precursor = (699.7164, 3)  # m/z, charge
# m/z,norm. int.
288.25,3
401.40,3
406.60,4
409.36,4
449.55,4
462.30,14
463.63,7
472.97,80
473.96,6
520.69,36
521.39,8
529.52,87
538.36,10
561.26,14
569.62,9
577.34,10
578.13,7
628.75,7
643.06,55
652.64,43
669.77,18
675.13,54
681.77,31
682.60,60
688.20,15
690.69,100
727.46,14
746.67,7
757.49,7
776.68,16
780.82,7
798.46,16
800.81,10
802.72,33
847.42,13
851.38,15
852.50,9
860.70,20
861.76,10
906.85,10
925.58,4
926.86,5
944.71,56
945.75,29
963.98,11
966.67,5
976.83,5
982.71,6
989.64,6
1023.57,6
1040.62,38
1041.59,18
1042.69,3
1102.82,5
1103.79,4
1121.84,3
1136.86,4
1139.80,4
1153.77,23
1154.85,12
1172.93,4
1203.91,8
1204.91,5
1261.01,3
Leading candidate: [Carbamidomethyl]-NPQTGKEIDIPASKVPAFK
Estimated probability: 80%
Not ruled out: other (20%)
Peak labels: 529.52 is y10++, 472.97 is y9++, 944.71 is y9, 643.06 is y18+++, 652.64 is b12-H2O++, 1040.62 is b9, 520.69 is b9++ or y10-H2O++, 945.75 is y9 M+1, 1153.77 is b10, 1041.59 is b9 M+1, 776.68 is y7, 851.38 is y16++, 462.30 is y4, 561.26 is y5, 847.42 is y8, 1154.85 is b10 M+1, 963.98 is y18++, 538.36 is b5-NH3, 800.81 is y15++, 577.34 is b10++, 1023.57 is b9-NH3, 925.58 is b8, 1172.93 is y11

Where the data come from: The sample is from Staphylococcus aureus subsp. aureus str. Newman. The digestion used trypsin. Fragment m/z values are accurate only to about 0.5.